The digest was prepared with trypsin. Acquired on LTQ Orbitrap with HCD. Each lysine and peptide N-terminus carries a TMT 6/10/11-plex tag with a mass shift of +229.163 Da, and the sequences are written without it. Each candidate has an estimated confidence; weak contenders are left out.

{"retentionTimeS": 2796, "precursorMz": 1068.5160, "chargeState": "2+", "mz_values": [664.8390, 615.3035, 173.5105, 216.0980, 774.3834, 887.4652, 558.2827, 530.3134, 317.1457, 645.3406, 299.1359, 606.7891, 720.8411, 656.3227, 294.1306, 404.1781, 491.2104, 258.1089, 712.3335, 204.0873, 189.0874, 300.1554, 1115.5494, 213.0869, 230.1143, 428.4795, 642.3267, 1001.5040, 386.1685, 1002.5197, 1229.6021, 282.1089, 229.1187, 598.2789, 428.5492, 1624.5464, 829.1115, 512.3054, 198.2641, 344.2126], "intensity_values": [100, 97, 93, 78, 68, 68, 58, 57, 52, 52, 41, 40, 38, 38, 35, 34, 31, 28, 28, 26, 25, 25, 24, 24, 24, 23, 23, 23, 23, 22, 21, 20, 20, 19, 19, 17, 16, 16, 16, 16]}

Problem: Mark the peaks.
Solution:
- y3, 294.1306
- b1, 344.2126
- b3, 530.3134
- b4, 645.3406
- b5, 774.3834
- b6, 887.4652
- b7, 1001.5040
- b8, 1115.5494
- b9, 1229.6021
- y4-H2O, 404.1781
- y5-H2O, 491.2104
- b3-H2O, 512.3054
- internal-SQT-H2O, 299.1359
- internal-VEA, 300.1554
- internal-SQT, 317.1457

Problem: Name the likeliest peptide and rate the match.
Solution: NSVDELNNNVEAVSQTSS (99%)